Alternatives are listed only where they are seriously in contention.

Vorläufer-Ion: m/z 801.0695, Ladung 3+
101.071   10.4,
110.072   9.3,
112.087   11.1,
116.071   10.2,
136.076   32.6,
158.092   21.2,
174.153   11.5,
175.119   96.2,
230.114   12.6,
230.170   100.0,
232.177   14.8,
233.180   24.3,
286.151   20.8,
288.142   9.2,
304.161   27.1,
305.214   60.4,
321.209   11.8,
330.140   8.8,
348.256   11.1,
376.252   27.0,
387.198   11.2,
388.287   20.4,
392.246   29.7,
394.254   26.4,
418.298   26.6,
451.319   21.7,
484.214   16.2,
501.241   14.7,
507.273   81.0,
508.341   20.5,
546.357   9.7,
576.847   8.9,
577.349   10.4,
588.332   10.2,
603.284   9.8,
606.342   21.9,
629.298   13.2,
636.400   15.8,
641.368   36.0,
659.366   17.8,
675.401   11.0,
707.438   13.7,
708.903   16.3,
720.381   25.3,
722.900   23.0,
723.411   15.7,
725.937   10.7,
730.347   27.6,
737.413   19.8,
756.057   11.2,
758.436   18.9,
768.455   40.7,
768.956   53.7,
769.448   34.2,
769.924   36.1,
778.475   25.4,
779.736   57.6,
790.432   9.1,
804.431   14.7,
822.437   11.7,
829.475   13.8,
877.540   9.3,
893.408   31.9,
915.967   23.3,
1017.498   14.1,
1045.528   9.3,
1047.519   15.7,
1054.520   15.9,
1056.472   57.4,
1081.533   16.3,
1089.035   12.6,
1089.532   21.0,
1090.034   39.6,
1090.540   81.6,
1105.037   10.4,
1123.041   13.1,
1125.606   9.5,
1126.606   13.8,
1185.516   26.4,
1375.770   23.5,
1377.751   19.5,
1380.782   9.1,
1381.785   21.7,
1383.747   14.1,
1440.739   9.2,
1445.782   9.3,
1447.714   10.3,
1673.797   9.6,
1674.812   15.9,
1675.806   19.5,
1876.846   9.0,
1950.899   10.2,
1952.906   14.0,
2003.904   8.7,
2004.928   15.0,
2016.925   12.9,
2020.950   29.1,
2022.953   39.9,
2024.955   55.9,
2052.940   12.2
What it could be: {"[TMTpro]-SDVNK[TMTpro]EYYTQNM[Oxidation]ER": "99%"}
PTMs: a TMTpro tag on the N-terminus, a TMTpro tag on K5 and oxidation on M12
Elemental formula: C90[13C]14H163N23[15N]4O35S
Error: -0.4 ppm
Matched intensity: 35%
Cleavages seen: 10 of 13
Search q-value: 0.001
Taxon: Homo sapiens
Measured neutral mass: 2400.187 Da
Residues the ladder does not order: T9-M12
Explained peaks: 101.07 = Imm-Q; 112.09 = Imm-R-NH3; 136.08 = Imm-Y; 158.09 = y1-NH3; 175.12 = y1; 286.15 = y2-H2O; 304.16 = y2; 305.21 = intact tag; 387.20 = y3-CH4SO; 392.25 = b1; 501.24 = y4-CH4SO; 507.27 = b2; 576.85 = b5++; 577.35 = b5++ M+1; 588.33 = b3-H2O; 606.34 = b3; 629.30 = y5-CH4SO; 641.37 = b6++; 720.38 = b4; 722.90 = b7++; 730.35 = y6-CH4SO; 779.74 = p-CH4SO+++; 804.43 = b8++; 893.41 = y7-CH4SO; 1056.47 = y8-CH4SO; 1105.04 = b13-H2O++; 1185.52 = y9-CH4SO

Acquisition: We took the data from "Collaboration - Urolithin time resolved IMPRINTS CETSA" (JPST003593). The sample under study is from Homo sapiens. Experimental condition: strain: HEK293; material: cells; fraction: 8. The protease used was trypsin. Fragmentation was carried out by HCD, with Q Exactive as the instrument.